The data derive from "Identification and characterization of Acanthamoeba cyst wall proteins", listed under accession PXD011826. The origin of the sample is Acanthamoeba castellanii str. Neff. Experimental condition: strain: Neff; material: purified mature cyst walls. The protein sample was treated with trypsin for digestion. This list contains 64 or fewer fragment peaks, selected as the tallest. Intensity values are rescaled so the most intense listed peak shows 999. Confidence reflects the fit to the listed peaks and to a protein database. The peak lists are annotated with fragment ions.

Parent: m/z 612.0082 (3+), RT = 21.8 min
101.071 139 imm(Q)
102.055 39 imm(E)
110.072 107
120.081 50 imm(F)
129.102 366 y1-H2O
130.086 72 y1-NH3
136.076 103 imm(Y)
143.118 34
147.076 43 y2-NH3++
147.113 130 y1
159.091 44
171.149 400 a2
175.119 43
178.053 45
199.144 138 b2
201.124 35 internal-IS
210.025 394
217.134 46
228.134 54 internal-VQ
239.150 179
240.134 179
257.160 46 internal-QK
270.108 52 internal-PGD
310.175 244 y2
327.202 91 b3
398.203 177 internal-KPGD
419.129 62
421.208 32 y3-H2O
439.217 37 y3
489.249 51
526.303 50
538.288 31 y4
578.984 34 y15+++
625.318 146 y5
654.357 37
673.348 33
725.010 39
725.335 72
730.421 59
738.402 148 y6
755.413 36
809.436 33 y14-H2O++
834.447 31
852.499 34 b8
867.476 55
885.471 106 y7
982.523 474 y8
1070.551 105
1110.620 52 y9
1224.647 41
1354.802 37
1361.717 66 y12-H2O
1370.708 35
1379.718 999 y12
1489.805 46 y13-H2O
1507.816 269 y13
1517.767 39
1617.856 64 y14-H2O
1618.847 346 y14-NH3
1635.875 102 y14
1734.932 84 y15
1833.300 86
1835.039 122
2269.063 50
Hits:
#1 VVQKPGDKPFISVEYK, very high
PTMs: none | Theoretical neutral mass: 1833.0036 Da | Bond coverage: 13 of 15 | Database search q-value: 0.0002